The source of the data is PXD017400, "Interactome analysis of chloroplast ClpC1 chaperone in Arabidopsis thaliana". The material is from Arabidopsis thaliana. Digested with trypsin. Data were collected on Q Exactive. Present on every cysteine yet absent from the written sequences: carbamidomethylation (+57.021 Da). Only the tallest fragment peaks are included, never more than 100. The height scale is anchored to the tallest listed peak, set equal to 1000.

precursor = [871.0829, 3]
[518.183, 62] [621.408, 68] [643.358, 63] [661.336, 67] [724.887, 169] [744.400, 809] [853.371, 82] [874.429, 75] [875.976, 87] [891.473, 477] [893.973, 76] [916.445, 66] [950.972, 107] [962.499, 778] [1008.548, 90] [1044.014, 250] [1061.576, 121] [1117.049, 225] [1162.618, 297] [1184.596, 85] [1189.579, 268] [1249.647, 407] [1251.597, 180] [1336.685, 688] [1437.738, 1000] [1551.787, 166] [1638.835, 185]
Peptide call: SFGSFDADFSITSSTVAFPQSEKR
Reliability: 0.90
PTMs: none | Chemical formula: C116H171N29O40 | Matched intensity: 70% | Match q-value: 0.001 | Cleavage: one end was not made by the enzyme | Order taken from the database: S1-S4, F5-I11, P19-R24
Annotated peaks:
y6+	744.40
y7-NH3+	874.43
y7+	891.47
y8+	962.50
y9+	1061.58
y20++	1117.05
y10+	1162.62
y11+	1249.65
y12+	1336.69
y13+	1437.74